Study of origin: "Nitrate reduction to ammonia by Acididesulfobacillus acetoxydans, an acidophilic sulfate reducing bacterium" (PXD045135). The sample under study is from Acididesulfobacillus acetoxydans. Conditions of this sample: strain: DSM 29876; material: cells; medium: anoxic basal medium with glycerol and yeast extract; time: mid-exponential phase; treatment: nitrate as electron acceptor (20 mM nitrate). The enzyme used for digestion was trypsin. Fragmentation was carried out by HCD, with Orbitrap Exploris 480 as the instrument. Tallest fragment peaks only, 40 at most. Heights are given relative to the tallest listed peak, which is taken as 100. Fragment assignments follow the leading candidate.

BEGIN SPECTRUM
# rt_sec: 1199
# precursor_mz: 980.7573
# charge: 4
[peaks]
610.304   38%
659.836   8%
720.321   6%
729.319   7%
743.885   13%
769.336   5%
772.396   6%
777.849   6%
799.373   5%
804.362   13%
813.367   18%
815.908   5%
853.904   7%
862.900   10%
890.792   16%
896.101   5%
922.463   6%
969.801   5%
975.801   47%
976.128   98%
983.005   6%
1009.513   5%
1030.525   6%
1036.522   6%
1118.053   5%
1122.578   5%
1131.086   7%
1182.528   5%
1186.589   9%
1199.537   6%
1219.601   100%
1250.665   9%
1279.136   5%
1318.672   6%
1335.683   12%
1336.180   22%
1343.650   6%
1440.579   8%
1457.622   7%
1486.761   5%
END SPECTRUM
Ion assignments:
- y11, 1030.525
- y20++, 983.005
- y23++ +PAQ, 1131.086
- y27++, 1335.683
- y27+++, 890.792
- b9, 1009.513
- b11 +IQ, 1250.665
- y23-NH3++, 1122.578
- y24-NH3++, 1186.589
- y27++ iso1, 1336.180
Leading candidate: NPHPVTYTVIQPPSQPAQPSPEAPVKEPSPTAQASSGK, 0.60